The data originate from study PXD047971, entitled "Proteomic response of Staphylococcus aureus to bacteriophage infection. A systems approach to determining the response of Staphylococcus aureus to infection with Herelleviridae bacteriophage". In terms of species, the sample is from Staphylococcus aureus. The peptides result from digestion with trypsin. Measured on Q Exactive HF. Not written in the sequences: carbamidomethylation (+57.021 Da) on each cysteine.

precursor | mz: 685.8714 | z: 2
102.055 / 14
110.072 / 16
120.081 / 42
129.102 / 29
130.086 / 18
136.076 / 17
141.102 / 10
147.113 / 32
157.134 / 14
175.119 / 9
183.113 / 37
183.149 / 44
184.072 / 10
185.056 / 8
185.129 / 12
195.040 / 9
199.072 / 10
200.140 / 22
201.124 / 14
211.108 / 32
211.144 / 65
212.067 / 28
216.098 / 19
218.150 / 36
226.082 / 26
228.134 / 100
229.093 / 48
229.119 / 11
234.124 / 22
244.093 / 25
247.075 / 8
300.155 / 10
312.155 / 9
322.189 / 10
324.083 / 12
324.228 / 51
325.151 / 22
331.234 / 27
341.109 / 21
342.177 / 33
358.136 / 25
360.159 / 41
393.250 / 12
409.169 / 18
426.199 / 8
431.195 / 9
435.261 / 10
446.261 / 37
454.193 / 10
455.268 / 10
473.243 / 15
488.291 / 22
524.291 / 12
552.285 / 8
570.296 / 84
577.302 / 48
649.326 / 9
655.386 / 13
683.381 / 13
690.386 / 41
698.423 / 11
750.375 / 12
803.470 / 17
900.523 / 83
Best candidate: INNEPLLMDIAK
Confidence: very strong, 99%
Formula: C60H103N15O19S
Precursor mass error: +0.5 ppm
Intensity explained: 56%
Order taken from the database: I1-N2
Ion assignments:
* 147.113 = y1
* 218.150 = y2
* 331.234 = y3
* 446.261 = y4
* 577.302 = y5
* 690.386 = y6
* 803.470 = y7
* 900.523 = y8
* 228.134 = b2
* 342.177 = b3
* 129.102 = y1-H2O
* 130.086 = y1-NH3
* 201.124 = y2-NH3
* 211.108 = b2-NH3
* 325.151 = b3-NH3
* 454.193 = b4-NH3
* 200.140 = a2
* 300.155 = int. DIA
* 324.228 = int. PLL
* 358.136 = int. NNE
* 360.159 = int. LMD
* 431.195 = int. MDIA
* 455.268 = int. PLLM
* 473.243 = int. LLMD
* 570.296 = int. PLLMD
* 683.381 = int. PLLMDI
* 102.055 = Imm-E